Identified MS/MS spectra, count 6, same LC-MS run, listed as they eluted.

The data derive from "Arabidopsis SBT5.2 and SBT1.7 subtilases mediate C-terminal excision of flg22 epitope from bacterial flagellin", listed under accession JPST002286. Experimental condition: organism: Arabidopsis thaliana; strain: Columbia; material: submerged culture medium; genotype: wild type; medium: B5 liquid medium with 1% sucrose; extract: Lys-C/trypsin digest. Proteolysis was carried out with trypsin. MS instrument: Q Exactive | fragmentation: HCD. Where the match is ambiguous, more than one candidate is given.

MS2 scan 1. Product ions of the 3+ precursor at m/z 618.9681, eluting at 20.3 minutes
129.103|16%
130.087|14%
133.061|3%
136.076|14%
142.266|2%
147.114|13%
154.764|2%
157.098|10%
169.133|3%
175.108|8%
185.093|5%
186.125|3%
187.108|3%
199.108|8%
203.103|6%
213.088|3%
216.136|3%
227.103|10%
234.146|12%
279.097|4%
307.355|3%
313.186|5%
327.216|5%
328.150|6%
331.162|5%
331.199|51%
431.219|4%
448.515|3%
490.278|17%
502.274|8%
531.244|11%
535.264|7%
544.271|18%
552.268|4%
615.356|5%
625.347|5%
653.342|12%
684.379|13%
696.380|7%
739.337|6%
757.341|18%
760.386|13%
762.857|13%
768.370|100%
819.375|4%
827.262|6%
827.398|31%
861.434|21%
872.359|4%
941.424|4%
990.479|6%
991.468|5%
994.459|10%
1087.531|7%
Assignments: 147.114 y1 +K, 234.146 y2 +S, 331.199 y3 +P, 760.386 y7, 861.434 y8 +T, 431.219 y8^2, 990.479 y9 +E, 1087.531 y10 +P, 544.271 y10^2, 327.216 b3 +RAV, 490.278 b4 +Y, 653.342 b5 +Y, 768.370 b6 +D, 994.459 b8 +PE, 762.857 b13^2, 129.103 y1-H2O, 130.087 y1-NH3, 216.136 y2-H2O, 313.186 y3-H2O, 157.098 y3-H2O^2, 535.264 y10-H2O^2, 625.347 a5, 185.093 int PS, 186.125 int GK, 199.108 int PE-CO, 213.088 int DP, 227.103 int PE, 279.097 int YD, 328.150 int PET, 136.076 immonium Y
Rank 1: RAVYYDPETGKEDPSK, probability 99%

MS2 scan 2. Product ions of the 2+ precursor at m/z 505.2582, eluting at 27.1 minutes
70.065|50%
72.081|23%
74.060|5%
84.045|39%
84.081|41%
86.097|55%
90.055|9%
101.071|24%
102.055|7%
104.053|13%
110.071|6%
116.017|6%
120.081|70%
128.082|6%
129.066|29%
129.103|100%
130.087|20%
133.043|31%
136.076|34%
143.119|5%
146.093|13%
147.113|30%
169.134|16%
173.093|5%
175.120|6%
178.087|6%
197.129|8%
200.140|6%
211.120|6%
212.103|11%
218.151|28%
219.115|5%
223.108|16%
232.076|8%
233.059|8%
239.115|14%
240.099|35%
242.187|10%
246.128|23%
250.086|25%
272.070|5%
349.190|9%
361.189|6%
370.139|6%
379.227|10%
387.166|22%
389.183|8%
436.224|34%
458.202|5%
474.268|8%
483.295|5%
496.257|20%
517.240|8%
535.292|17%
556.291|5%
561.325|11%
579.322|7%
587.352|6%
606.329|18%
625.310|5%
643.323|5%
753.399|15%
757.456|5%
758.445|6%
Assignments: 147.113 y1 +K, 218.151 y2 +A, 349.190 y3 +M, 436.224 y4 +S, 535.292 y5 +V, 606.329 y6 +A, 753.399 y7 +F, 129.103 y1-H2O, 130.087 y1-NH3, 200.140 y2-H2O, 239.115 b2-H2O, 240.099 b2-NH3, 387.166 b3-NH3, 458.202 b4-NH3, 556.291 b5-H2O, 643.323 b6-H2O, 101.071 a1, 496.257 prec-H2O^2, 72.081 immonium V, 84.045 immonium Q-NH3, 84.081 immonium K-NH3, 104.053 immonium M, 120.081 immonium F
Rank 1: QQFAVSMAK, probability 99%

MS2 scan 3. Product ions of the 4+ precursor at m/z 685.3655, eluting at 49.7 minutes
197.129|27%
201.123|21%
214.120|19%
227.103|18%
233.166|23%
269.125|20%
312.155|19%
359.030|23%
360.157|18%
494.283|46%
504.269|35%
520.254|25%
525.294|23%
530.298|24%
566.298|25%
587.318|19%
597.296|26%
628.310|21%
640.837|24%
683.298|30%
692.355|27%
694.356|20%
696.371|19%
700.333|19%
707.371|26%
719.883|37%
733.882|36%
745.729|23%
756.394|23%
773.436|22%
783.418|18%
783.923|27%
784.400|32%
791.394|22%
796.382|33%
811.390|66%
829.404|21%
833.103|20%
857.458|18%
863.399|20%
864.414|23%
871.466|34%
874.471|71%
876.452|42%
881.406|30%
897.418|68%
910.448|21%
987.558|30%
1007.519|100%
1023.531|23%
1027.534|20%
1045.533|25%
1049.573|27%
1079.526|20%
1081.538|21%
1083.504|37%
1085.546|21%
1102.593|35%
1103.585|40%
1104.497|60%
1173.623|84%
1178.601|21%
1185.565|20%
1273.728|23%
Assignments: 530.298 y5, 773.436 y7 +SR, 874.471 y8 +T, 987.558 y9 +I, 494.283 y9^2, 1102.593 y10 +D, 1173.623 y11 +A, 587.318 y11^2, 745.729 y20^3, 833.103 y22^3 +FD, 1023.531 b8, 640.837 b11^2 +VSA, 733.882 b12^2 +W, 783.418 b13^2 +V, 876.452 b15^2 +AD, 756.394 y7-NH3, 857.458 y8-NH3, 1085.546 y10-NH3, 783.923 b13^2 13C
Rank 1: KLFDERPHVSAWVADITSRPSAQK, probability 90%
Protein match: Glutathione S-transferase F6 (GSTF6, P42760)

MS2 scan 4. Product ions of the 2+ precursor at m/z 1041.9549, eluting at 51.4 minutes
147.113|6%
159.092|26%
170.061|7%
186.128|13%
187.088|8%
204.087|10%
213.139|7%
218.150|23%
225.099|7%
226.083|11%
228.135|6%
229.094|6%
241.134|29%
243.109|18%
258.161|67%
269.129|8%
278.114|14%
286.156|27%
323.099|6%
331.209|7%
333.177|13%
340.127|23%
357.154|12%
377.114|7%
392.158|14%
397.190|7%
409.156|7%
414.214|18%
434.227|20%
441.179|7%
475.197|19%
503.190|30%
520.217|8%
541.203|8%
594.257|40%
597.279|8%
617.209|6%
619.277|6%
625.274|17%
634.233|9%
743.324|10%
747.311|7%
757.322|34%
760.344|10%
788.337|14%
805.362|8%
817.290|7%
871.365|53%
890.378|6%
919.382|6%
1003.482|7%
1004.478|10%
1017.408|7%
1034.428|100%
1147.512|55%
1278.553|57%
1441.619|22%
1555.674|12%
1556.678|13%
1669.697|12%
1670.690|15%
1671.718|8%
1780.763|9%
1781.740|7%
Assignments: 147.113 y1 +K, 218.150 y2 +A, 333.177 y3 +D, 434.227 y4 +T, 594.257 y5 +C(+57.02), 757.322 y6 +Y, 871.365 y7 +N, 1034.428 y8 +Y, 1147.512 y9 +I, 1278.553 y10 +M, 1441.619 y11 +Y, 1555.674 y12 +N, 1669.697 y13 +N, 286.156 b2 +WV, 414.214 b3 +Q, 805.362 b6 +NNY, 1017.408 y8-NH3, 890.378 y14-H2O^2, 397.190 b3-NH3, 625.274 b5-NH3, 788.337 b6-NH3, 919.382 b7-NH3, 258.161 a2, 228.135 int VQ, 229.094 int NN, 243.109 int QN, 278.114 int NY, 357.154 int QNN, 377.114 int C(+57.02)TD, 392.158 int NNY, 409.156 int NYM, 441.179 int YNY, 520.217 int QNNY, 159.092 immonium W, 1556.678 y12 13C, 1670.690 y13 13C
Rank 1: WVQNNYMIYNYC(+57.02)TDAK, probability 99%
Protein match: Probable xyloglucan endotransglucosylase/hydrolase protein 23 (XTH23, Q38910)

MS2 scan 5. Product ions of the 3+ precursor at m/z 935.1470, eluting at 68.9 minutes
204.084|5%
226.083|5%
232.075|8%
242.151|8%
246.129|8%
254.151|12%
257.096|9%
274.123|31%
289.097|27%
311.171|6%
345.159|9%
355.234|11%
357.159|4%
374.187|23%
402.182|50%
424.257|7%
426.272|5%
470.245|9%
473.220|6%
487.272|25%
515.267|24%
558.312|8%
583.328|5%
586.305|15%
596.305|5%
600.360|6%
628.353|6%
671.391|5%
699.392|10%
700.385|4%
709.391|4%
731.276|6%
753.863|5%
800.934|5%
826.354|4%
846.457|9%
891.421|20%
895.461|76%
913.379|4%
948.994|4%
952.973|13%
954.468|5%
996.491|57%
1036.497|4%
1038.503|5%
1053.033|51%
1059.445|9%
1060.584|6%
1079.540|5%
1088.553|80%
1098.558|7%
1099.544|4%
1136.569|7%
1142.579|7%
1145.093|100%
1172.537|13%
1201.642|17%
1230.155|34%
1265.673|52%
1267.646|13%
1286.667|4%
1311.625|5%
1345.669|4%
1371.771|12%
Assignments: 891.421 y7, 753.863 y13^2, 895.461 y16^2 +GLL, 952.973 y17^2 +D, 996.491 y18^2 +S, 1053.033 y19^2 +I, 1088.553 y20^2 +A, 1145.093 y21^2 +L, 1201.642 y22^2 +I, 1230.155 y23^2 +G, 1265.673 y24^2 +A, 1345.669 y25^2 +C(+57.02), 274.123 b2 +IC(+57.02), 345.159 b3 +A, 402.182 b4 +G, 515.267 b5 +I, 628.353 b6 +L, 699.392 b7 +A, 1079.540 y20-H2O^2, 246.129 a2, 374.187 a4, 487.272 a5, 600.360 a6, 671.391 a7, 232.075 int C(+57.02)A, 242.151 int AGI, 289.097 int C(+57.02)AG, 355.234 int AGIL
Rank 1: IC(+57.02)AGILAISDGLLTTGRAEPC(+57.02)C(+57.02)SIVR, probability 90%
Probably mixed in: NGHDYGSISQIWVSPSDGPQENPTITIHLFGSASK [z=4] - 596.305 y6, 709.391 y7, 731.276 b7, 846.457 y8, 1060.584 y10, 1172.537 b11, 1371.771 y13

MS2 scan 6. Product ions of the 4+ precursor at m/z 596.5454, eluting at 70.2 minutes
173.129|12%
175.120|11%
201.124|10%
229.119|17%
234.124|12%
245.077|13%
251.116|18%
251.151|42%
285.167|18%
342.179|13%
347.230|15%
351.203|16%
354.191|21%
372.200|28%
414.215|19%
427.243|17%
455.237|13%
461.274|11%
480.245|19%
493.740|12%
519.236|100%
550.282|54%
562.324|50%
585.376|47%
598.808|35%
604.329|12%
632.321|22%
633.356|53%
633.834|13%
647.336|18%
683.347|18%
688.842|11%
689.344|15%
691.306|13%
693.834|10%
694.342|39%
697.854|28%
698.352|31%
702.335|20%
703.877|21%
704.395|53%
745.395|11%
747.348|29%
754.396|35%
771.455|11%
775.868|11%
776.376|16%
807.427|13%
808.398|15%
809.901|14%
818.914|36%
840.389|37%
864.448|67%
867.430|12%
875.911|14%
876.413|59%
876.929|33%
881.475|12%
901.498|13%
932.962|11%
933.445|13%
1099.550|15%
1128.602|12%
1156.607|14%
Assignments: 347.230 y3 +SLK, 461.274 y4 +N, 562.324 y5 +T, 633.356 y6 +A, 704.395 y7 +A, 697.854 y12^2, 754.396 y13^2 +I, 818.914 y14^2 +E, 932.962 y16^2 +LD, 285.167 b2 +RQ, 372.200 b3 +S, 519.236 b4 +M(+15.99), 632.321 b5 +L, 747.348 b6 +D, 702.335 b11^2, 775.868 b12^2 +F, 840.389 b13^2 +E, 875.911 b14^2 +A, 688.842 y12-H2O^2, 689.344 y12-NH3^2, 745.395 y13-H2O^2, 809.901 y14-H2O^2, 867.430 y15-H2O^2, 354.191 b3-H2O, 455.237 b4-CH4SO, 251.116 b4-H2O^2, 683.347 b6-CH4SO, 604.329 a5, 173.129 int SL-CO, 201.124 int SL, 229.119 int LD, 245.077 int DE, 698.352 y12^2 13C, 776.376 b12^2 13C
Rank 1: RQSM(+15.99)LDEIEREFEAATNSLK, probability 99%
Probably mixed in: LHYVDSDRIPPIIGLVDEGFK [z=4] - 251.151 b2, 351.203 y3, 414.215 b3, 480.245 y4, 694.342 y6, 807.427 y7, 864.448 y8, 1099.550 b9